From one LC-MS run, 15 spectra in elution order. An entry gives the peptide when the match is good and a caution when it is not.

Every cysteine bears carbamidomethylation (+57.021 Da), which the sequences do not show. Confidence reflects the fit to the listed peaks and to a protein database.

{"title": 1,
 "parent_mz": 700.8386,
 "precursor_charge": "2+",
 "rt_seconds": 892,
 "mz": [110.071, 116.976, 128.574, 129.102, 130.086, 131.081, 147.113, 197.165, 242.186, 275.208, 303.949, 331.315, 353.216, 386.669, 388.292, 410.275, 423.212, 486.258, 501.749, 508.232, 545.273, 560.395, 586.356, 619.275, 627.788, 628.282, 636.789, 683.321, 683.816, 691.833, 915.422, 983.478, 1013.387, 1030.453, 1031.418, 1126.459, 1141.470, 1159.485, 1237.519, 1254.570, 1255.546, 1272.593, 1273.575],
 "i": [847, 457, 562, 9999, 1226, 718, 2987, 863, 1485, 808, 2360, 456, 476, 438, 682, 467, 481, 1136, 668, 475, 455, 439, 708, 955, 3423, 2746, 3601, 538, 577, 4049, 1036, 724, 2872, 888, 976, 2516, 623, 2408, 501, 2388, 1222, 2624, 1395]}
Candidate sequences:
- KLEDECSELKK with a sodium ion in place of a proton (+21.982 Da) (unlocalised) - very likely
Interpreted peaks: y1-H2O = 129.102, y1-NH3 = 130.086, y1 = 147.113, b2 = 242.186, y2 = 275.208, b3-H2O = 353.216, y3 = 388.292, b4 = 486.258, y5-H2O = 586.356, b5-H2O = 619.275, b10++ = 627.788, y10-NH3++ = 628.282, y10++ = 636.789, precursor-H2O++ = 691.833, y7 = 915.422, b8 = 1013.387, y8 = 1030.453, b9 = 1126.459, y9-H2O = 1141.470, y9 = 1159.485, b10-NH3 = 1237.519, b10 = 1254.570, y10-NH3 = 1255.546, y10 = 1272.593

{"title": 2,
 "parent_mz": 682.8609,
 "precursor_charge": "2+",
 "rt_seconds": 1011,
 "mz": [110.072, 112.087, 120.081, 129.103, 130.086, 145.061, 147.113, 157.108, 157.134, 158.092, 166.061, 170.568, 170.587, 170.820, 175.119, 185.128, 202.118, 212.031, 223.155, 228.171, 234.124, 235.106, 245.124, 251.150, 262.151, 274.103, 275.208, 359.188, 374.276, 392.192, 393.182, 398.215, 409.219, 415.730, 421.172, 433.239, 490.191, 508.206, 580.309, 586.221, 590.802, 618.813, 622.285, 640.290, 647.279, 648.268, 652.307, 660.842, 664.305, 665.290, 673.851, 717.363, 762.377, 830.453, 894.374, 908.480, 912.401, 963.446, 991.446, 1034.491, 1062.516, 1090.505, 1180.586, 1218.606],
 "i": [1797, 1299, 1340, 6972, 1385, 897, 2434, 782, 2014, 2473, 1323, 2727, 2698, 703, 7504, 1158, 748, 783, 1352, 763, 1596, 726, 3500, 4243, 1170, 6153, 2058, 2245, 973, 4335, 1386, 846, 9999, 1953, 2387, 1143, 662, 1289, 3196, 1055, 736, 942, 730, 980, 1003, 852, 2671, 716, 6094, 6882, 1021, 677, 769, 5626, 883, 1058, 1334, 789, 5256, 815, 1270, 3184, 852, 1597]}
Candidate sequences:
- ALGTNPTNAEVKK plus a sodium ion in place of a proton (+21.982 Da), site not determined - toss-up
Interpreted peaks: y1-H2O = 129.103, y1-NH3 = 130.086, y1 = 147.113, a2 = 157.134, b2 = 185.128, y2 = 275.208, y3 = 374.276, y11++ = 590.802, precursor-H2O++ = 673.851, y8 = 908.480, a10 = 963.446, b10 = 991.446, a11 = 1062.516, b11 = 1090.505, y11 = 1180.586, b12 = 1218.606

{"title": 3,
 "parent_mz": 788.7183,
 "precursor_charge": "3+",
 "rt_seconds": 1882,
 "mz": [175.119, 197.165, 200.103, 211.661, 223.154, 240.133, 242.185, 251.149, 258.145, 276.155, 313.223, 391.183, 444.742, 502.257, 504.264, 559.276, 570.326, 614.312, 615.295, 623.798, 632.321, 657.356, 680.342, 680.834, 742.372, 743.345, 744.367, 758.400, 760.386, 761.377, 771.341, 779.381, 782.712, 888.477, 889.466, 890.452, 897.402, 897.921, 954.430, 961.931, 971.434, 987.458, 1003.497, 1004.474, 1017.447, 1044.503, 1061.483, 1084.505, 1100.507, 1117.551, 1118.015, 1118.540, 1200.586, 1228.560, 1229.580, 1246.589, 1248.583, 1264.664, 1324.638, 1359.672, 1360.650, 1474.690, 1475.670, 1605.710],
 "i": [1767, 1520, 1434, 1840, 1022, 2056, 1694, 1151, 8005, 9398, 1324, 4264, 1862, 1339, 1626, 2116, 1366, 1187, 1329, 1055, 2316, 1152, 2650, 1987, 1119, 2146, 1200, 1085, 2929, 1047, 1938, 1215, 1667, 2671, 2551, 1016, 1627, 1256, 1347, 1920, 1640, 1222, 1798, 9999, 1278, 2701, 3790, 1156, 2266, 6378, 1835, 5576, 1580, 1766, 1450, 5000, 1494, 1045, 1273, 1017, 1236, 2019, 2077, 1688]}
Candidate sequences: no reliable match

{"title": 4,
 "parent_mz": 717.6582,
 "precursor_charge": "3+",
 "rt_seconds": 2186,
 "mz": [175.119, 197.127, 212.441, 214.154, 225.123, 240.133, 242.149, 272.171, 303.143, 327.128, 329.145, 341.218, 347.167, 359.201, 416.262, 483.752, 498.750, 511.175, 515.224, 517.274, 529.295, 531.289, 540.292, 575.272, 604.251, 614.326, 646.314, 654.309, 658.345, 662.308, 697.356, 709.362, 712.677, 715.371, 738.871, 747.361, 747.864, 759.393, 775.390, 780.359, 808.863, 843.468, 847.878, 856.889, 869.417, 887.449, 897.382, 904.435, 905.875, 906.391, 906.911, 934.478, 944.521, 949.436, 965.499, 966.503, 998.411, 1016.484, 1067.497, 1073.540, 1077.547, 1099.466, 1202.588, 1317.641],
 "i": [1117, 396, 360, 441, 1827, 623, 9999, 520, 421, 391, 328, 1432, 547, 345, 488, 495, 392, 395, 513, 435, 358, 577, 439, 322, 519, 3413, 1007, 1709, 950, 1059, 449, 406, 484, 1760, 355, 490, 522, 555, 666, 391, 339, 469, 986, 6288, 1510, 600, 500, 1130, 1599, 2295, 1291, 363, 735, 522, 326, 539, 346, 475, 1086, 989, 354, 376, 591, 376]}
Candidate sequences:
- LQVPGGDS[+79.9663]DEETKTPSASPR - very likely
Mods: phosphorylation on S8 | Chemical formula: C85H140N25O38P | Precursor error: -0.0 ppm | Bonds covered: 12 of 19 | Protein match: Obscurin (Obscn, A2AAJ9) | Taxon: Mus musculus
Interpreted peaks: y1 = 175.119, internal VP = 197.127, a2 = 214.154, b2-NH3 = 225.123, b2 = 242.149, y2 = 272.171, internal PGGD = 327.128, b3 = 341.218, y3 = 359.201, y5 = 517.274, y17+++ = 604.251, y6 = 614.326, y7-H2O = 697.356, y7 = 715.371, y8 = 843.468, y17-H3PO4++ = 856.889, y17++ = 905.875, y9 = 944.521, y11 = 1202.588, y12 = 1317.641

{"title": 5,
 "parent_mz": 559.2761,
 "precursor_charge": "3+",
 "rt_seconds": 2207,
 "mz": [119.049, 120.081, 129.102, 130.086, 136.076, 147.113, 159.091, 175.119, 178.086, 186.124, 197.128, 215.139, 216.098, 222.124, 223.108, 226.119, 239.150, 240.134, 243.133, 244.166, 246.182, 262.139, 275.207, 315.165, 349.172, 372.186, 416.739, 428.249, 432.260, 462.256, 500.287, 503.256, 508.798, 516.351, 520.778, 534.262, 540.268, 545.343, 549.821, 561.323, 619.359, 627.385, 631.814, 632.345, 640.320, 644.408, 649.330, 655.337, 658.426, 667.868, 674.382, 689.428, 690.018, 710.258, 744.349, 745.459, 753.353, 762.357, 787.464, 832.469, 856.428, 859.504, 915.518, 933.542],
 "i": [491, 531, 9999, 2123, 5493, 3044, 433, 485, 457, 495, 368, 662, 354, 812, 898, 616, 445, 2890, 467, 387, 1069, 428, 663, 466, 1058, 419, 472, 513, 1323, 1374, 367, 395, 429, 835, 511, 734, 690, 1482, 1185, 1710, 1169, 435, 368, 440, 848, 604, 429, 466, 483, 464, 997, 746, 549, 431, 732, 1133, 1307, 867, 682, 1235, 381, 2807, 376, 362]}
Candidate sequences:
- QQDNEKTQALGWEK as its M+1 isotope - toss-up
Interpreted peaks: y1-H2O = 129.102, y1-NH3 = 130.086, y1 = 147.113, immonium W = 159.091, y3-NH3++ = 223.108, y5 = 632.345

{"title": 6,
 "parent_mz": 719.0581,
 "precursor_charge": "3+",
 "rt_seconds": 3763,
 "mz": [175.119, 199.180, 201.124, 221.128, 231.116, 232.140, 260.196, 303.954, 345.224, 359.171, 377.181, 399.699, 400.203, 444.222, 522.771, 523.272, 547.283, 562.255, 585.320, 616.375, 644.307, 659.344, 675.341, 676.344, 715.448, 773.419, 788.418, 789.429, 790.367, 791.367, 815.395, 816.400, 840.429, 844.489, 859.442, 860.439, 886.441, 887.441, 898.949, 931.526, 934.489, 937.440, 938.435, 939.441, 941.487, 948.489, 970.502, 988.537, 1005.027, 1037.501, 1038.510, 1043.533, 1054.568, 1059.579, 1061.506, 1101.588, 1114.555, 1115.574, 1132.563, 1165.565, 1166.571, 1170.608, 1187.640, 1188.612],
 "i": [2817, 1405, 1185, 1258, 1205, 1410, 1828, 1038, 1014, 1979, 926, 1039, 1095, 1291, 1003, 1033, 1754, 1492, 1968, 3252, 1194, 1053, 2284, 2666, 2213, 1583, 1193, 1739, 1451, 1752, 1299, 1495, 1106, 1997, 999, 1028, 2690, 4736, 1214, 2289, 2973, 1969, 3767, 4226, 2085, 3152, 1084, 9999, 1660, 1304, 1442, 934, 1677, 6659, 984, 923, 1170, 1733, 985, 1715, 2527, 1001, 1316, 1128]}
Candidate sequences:
- STTLRVDQSILTGESVSVIK with a sodium ion in place of a proton (+21.982 Da) (unlocalised) - toss-up
Interpreted peaks: y2 = 260.196, b7 = 773.419, y8 = 840.429, b17++ = 898.949, y9 = 941.487, b18++ = 948.489, b9-H2O = 970.502, b19++ = 1005.027, y10 = 1054.568, b10 = 1101.588

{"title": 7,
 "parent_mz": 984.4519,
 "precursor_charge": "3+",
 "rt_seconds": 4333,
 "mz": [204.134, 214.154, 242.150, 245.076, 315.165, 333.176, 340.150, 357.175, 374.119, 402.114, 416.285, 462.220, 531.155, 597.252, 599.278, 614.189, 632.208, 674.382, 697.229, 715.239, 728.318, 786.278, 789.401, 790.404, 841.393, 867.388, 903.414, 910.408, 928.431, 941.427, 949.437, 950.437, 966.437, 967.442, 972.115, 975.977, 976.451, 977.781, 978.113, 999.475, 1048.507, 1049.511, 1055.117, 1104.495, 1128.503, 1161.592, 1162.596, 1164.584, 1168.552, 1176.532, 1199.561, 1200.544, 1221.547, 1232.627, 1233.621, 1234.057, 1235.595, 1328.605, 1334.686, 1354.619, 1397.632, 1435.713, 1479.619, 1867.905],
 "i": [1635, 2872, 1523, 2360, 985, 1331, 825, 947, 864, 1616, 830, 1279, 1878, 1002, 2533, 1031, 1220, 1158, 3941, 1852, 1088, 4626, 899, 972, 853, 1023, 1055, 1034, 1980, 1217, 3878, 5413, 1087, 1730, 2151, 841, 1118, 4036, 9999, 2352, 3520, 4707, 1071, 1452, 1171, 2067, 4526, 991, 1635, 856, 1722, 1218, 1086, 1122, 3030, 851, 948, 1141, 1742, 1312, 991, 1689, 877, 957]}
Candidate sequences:
- QIDQEKSELQASLEEAEASLEHEEGK + an aluminium ion in place of three protons (+23.958 Da) (site open) - very likely
Protein match: Myosin-4 (Myh4, Q5SX39) | Taxon: Mus musculus
Interpreted peaks: y2 = 204.134, a2 = 214.154, b2 = 242.150, y3-H2O = 315.165, y3 = 333.176, b3-NH3 = 340.150, b3 = 357.175, y4 = 462.220, b5-NH3 = 597.252, y5 = 599.278, y6 = 728.318, y7 = 841.393, b16-H2O++ = 903.414, y8 = 928.431, y18-H2O++ = 976.451, y9 = 999.475, y10 = 1128.503, y11 = 1199.561, y22++ = 1234.057, y12 = 1328.605

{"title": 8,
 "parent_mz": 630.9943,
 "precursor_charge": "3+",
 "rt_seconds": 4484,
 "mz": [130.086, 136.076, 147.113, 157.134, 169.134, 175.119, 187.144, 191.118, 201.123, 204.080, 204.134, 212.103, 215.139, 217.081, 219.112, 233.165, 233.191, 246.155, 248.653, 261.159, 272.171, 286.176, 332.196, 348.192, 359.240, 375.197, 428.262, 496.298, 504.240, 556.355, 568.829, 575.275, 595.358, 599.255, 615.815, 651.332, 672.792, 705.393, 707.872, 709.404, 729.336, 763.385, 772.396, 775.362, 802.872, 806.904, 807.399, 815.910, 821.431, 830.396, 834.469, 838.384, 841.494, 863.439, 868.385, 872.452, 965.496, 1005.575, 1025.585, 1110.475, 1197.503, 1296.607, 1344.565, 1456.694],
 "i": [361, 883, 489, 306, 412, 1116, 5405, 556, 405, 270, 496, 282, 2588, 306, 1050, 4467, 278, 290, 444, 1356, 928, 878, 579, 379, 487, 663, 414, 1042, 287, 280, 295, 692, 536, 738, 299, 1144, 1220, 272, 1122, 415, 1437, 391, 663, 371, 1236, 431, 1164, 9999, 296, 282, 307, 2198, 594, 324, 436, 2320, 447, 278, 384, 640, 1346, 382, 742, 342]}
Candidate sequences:
- FLSELAQLEENVHLAR with a sodium ion in place of a proton (+21.982 Da) (unlocalised) - very likely
Protein match: Myomesin 2 (Myom2, Q14BI5) | Taxon: Mus musculus
Interpreted peaks: y1 = 175.119, internal LS = 201.123, internal SE = 217.081, a2 = 233.165, y2 = 246.155, y4++ = 248.653, b2 = 261.159, b3 = 348.192, y3 = 359.240, y4 = 496.298, y10++ = 615.815, y11++ = 651.332, y12++ = 707.872, y6 = 709.404, y13-H2O++ = 763.385, y13++ = 772.396, y14-H2O++ = 806.904, y14-NH3++ = 807.399, y14++ = 815.910, y7-NH3 = 821.431, y15-H2O++ = 863.439, y15++ = 872.452, b11 = 1296.607

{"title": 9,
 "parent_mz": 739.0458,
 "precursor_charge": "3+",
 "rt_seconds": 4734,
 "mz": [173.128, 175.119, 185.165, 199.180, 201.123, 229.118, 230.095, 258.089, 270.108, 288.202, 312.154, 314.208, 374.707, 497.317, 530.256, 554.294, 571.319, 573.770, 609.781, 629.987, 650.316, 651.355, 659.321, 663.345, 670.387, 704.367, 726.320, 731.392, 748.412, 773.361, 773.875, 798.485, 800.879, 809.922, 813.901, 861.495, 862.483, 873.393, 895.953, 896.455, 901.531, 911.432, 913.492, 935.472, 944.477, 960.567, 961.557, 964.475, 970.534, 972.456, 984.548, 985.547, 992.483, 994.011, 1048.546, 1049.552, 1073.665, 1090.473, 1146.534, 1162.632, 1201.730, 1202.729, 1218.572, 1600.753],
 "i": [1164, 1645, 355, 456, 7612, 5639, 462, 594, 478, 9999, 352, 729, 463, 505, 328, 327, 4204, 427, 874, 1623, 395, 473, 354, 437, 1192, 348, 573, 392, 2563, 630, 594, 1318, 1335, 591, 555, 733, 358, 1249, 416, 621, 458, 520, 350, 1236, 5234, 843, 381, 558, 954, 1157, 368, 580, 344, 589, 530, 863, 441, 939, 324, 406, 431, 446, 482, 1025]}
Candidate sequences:
- DIVPGDIVEVAVGDKVPADIR with a calcium ion in place of two protons (+37.947 Da); the site is not settled - toss-up
- DIVPGDIVEVAVGDKVPADLR with a calcium ion in place of two protons (+37.947 Da) (unlocalised) - toss-up
Interpreted peaks for the first candidate: y1 = 175.119, a2 = 201.123, b2 = 229.118, internal PGD = 270.108, y2 = 288.202, y5-NH3 = 554.294, y5 = 571.319, y18+++ = 629.987, y6 = 670.387, y7 = 798.485, y15++ = 809.922, b16-H2O++ = 813.901, y17++ = 895.953, y17++ 13C = 896.455, y18-H2O++ = 935.472, y18++ = 944.477, b19++ = 964.475, y9 = 970.534, y19++ = 994.011, b11 = 1146.534

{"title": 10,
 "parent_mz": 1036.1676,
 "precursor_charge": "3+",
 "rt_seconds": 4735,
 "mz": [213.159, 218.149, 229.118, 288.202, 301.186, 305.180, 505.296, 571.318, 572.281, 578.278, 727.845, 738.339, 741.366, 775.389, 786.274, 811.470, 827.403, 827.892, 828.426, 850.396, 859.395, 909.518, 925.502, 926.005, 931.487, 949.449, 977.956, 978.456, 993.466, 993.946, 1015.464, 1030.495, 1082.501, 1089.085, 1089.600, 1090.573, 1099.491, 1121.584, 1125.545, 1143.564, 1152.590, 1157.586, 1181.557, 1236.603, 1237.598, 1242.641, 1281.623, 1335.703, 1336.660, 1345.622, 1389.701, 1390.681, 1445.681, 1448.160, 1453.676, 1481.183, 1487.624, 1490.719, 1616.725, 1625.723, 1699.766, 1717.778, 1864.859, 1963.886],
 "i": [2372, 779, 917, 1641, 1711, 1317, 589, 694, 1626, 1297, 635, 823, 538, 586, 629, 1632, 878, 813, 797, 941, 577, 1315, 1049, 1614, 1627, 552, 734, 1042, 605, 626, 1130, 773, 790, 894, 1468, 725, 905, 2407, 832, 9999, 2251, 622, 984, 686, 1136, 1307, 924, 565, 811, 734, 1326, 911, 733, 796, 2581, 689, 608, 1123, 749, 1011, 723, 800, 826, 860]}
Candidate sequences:
- LVIDDVRPEDEGDYTFVPDGYALSLSAK, carrying a sodium ion in place of a proton (+21.982 Da) at an undetermined site - toss-up
Interpreted peaks: b2 = 213.159, y2 = 218.149, internal ID = 229.118, y6-NH3++ = 301.186, y3 = 305.180, y5 = 505.296, y11++ = 572.281, b7 = 811.470, y15++ = 827.403, b15-H2O++ = 850.396, b15++ = 859.395, y9 = 909.518, y18++ = 977.956, y18++ 13C = 978.456, precursor-NH3+++ = 1030.495, b19++ = 1099.491, y11-H2O = 1125.545, y11 = 1143.564, b10 = 1152.590, y12 = 1242.641, b11 = 1281.623, y13 = 1389.701, b13 = 1453.676, b14 = 1616.725, b15-H2O = 1699.766, b15 = 1717.778, b16 = 1864.859

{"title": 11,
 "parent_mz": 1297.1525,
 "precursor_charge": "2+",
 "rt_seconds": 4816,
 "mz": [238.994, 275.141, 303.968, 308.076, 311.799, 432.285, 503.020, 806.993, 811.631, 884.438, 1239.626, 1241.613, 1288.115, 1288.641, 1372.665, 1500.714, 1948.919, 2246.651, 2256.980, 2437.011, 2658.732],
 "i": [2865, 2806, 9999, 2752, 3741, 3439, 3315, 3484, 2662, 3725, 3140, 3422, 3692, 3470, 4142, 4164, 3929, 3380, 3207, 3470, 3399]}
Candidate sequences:
- DGVLLRDDEN[+0.9840]LQMSFVDNVATLK - toss-up
Interpreted peaks: y4 = 432.285, b8 = 884.438, y22++ = 1239.626, b11 = 1241.613, precursor-NH3++ = 1288.641, b13 = 1500.714, b17 = 1948.919

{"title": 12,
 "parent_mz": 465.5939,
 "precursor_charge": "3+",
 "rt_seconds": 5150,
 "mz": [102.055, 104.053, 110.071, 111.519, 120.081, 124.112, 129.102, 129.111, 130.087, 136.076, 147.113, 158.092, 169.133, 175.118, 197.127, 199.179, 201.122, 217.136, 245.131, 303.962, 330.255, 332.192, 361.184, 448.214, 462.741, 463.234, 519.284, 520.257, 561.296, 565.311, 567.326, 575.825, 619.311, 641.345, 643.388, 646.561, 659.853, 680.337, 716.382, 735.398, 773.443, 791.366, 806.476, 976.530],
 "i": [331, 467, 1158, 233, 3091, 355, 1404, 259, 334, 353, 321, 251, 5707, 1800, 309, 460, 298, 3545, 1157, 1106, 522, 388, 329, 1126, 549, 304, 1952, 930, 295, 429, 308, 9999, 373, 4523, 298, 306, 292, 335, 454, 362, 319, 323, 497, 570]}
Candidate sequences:
- LMLLLEVISGER + a sodium ion in place of a proton (+21.982 Da) (site open) - very likely
Interpreted peaks: immonium E = 102.055, immonium M = 104.053, y1-NH3 = 158.092, y1 = 175.118, internal IS = 201.122, a2 = 217.136, b2 = 245.131, y3 = 361.184, y4 = 448.214, y8++ = 462.741, y9++ = 519.284, y5 = 561.296, y10++ = 575.825, y11++ = 641.345

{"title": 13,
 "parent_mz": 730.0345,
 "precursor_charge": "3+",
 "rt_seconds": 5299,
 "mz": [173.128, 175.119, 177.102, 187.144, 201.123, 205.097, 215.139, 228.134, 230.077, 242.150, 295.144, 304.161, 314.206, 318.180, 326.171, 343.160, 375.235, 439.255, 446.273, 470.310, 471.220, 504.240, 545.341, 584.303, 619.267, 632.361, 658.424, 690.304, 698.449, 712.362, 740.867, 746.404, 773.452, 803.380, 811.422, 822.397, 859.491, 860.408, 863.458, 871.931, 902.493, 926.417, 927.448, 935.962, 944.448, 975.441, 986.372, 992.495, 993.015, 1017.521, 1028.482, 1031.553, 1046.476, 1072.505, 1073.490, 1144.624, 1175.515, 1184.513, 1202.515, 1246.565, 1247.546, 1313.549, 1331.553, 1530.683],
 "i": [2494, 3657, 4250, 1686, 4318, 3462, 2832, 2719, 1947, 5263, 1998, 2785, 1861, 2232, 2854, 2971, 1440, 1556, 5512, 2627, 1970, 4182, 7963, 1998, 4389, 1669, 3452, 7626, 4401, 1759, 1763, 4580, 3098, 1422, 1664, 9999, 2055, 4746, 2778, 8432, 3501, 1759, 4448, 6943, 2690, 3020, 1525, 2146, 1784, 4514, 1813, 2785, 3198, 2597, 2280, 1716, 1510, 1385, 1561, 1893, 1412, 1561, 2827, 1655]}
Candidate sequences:
- GFIQVYVDQVDEDIVAVTR plus a sodium ion in place of a proton (+21.982 Da), site not determined - very likely
Protein match: Glycogen debranching enzyme (Agl, F8VPN4) | Taxon: Mus musculus
Interpreted peaks: internal VT-CO = 173.128, y1 = 175.119, a2 = 177.102, internal VT = 201.123, b2 = 205.097, internal QV = 228.134, internal IQ = 242.150, b3 = 318.180, internal QVD = 343.160, y3 = 375.235, y4 = 446.273, y5 = 545.341, y6 = 658.424, y13++ = 740.867, y7 = 773.452, y14++ = 822.397, y15++ = 871.931, y8 = 902.493, y16-NH3++ = 927.448, y16++ = 935.962, b8 = 944.448, y17++ = 992.495, y9 = 1017.521, b9 = 1072.505, b13 = 1530.683

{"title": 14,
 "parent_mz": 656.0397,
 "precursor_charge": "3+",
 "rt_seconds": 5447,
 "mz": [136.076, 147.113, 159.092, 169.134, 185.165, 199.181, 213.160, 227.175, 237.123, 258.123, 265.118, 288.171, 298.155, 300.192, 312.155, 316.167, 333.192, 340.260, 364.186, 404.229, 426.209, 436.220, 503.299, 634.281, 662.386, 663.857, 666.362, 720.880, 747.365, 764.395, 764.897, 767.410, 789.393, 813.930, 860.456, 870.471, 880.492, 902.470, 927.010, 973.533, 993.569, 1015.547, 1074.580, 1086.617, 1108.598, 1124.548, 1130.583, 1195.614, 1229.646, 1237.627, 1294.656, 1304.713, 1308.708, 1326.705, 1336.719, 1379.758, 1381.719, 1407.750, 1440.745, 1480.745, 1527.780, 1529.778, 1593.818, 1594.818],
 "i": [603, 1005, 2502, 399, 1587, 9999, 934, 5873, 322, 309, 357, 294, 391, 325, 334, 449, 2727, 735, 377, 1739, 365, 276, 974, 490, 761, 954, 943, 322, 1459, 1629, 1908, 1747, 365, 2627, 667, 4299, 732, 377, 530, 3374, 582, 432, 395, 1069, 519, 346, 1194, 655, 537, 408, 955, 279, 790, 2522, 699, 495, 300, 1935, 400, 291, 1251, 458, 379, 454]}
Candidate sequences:
- LLIVSNPVDILTYVAWK + a sodium ion in place of a proton (+21.982 Da) (site open) - very likely
Protein match: L-lactate dehydrogenase A chain (Ldha, P06151) | Taxon: Mus musculus
Interpreted peaks: immonium Y = 136.076, y1 = 147.113, immonium W = 159.092, internal IV-CO = 185.165, a2 = 199.181, internal IV = 213.160, b2 = 227.175, internal TY-CO = 237.123, internal AW = 258.123, internal TY = 265.118, internal IVS = 300.192, y2-NH3 = 316.167, y2 = 333.192, b3 = 340.260, internal D[+21.9819]IL = 364.186, y3 = 404.229, y4 = 503.299, y11++ = 663.857, y5 = 666.362, y12++ = 720.880, y13++ = 764.395, y13++ 13C = 764.897, y6 = 767.410, y14++ = 813.930, y15++ = 870.471, y7 = 880.492, y16++ = 927.010, b9 = 973.533, y8 = 993.569, b10 = 1086.617, y9 = 1130.583, y10 = 1229.646, y11-H2O = 1308.708, y11 = 1326.705, y12 = 1440.745, y13 = 1527.780

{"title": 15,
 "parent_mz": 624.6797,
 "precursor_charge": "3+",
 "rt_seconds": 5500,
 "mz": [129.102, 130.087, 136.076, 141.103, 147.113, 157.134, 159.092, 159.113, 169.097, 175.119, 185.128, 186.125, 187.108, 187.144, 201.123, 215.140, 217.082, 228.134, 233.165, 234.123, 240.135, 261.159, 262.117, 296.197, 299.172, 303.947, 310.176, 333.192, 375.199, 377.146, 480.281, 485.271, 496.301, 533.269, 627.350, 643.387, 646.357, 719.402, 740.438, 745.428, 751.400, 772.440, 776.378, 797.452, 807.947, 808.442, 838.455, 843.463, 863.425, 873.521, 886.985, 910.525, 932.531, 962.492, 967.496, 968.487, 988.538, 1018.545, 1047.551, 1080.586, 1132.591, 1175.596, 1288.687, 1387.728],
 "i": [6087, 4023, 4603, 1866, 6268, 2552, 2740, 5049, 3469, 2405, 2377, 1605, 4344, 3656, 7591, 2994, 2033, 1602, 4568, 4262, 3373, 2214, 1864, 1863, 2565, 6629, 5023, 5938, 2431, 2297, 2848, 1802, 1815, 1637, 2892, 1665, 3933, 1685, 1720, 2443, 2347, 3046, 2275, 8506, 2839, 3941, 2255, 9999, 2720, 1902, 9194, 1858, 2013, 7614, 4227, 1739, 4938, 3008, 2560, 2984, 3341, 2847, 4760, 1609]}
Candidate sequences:
- VSALNVLQDLGLFGLYK plus a sodium ion in place of a proton (+21.982 Da), site not determined - very likely
Protein match: Electrogenic aspartate/glutamate antiporter SLC25A12, mitochondrial (Slc25a12, Q8BH59) | Taxon: Mus musculus
Interpreted peaks: y1-H2O = 129.102, y1-NH3 = 130.087, immonium Y = 136.076, y1 = 147.113, internal AL-CO = 157.134, a2 = 159.113, b2-H2O = 169.097, internal AL = 185.128, b2 = 187.108, internal LN = 228.134, internal LF-CO = 233.165, b3-H2O = 240.135, internal LF = 261.159, internal ALN = 299.172, y2 = 310.176, y4 = 480.281, b5 = 485.271, y5 = 627.350, y6 = 740.438, y13++ = 751.400, y7 = 797.452, y14++ = 807.947, y14++ 13C = 808.442, y15++ = 843.463, y16++ = 886.985, y8 = 910.525, b9 = 962.492, y9 = 1047.551, b11 = 1132.591, y10 = 1175.596, y11 = 1288.687

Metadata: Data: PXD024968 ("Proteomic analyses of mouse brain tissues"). Organism(s): Mus musculus. The study examines brain proteome changes in a creatine transporter (Slc6a8) knockout mouse model of creatine transporter deficiency and the effect of intranasal dodecyl creatine ester treatment. Label-free proteomics was done on cortex, hippocampus, cerebellum, brain stem and muscle from wild-type, vehicle-treated knockout and treated knockout mice (8 per group). This run set holds vehicle-treated knockout and wild-type mice. Cleavage enzyme: trypsin. The measurements used Q Exactive HF as the mass spectrometer and HCD for fragmentation.